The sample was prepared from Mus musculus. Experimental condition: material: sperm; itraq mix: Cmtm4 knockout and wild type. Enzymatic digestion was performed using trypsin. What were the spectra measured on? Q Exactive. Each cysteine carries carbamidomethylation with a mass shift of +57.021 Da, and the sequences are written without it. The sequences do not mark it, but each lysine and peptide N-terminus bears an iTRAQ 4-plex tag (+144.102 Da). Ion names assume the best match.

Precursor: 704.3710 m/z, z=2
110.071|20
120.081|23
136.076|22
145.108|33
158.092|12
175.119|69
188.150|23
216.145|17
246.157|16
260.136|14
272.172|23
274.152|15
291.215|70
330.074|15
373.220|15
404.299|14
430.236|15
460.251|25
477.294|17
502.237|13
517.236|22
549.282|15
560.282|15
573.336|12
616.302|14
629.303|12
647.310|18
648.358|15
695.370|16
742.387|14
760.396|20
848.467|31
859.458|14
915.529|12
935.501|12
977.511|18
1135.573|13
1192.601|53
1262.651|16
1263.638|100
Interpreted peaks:
y1 +R	175.119
y5	549.282
y6 +V	648.358
y8 +SI	848.467
y9 +E	977.511
y11 +GT	1135.573
y12 +G	1192.601
b1 +A	216.145
b5	560.282
b6 +S	647.310
b7 +I	760.396
b8 +V	859.458
y1-NH3	158.092
b6-H2O	629.303
b7-H2O	742.387
a1	188.150
prec-H2O++	695.370
tag ion	145.108
Best candidate: AGGTESIVAAMTR 0.99
Modifications: only the fixed ones
Chemical formula: C55[13C]3H102N17[15N]O20S
Error: -2.5 ppm
Intensity explained: 45%
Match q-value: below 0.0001
Species: Mus musculus
Order taken from the database: G3-T4, A9-T12